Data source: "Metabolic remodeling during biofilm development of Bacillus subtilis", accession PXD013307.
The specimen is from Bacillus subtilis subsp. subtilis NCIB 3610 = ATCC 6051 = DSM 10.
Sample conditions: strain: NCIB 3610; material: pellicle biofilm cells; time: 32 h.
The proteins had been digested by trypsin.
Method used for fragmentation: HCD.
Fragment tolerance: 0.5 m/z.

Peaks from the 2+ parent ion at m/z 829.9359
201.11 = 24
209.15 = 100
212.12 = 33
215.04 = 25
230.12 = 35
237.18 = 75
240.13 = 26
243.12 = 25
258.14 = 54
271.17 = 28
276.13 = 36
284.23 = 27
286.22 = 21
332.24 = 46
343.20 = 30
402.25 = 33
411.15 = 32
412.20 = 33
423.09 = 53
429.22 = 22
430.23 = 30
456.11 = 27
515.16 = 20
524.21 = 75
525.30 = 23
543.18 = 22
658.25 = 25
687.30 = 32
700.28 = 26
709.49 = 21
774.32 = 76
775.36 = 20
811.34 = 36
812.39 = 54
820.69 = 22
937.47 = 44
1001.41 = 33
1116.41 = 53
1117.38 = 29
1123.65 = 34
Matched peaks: 276.13: y2 +EK, 423.09: y3 +F, 524.21: y4 +T, 687.30: y5 +Y, 774.32: y6 +S, 1001.41: y8 +NI, 1116.41: y9 +D, 230.12: b2 +KT, 430.23: b4 +TV, 543.18: b5 +L, 658.25: b6 +D, 258.14: y2-H2O, 212.12: b2-H2O, 412.20: b4-H2O, 402.25: a4, 820.69: precursor-H2O++, 775.36: y6 M+1, 1117.38: y9 M+1
Best match: KTTVLDNISYTFEK - 99%
Mods: none; Elemental formula: C75H119N17O25; Monoisotopic mass: 1657.8563 Da; Mass error: +0.6 ppm; Cleavages seen: 9 of 13; Protein's organism: Bacillus subtilis; Observed mass: 1657.857 Da; Order not fixed by the main ion series: K1-T2, T3-V4, N7-I8, E13-K14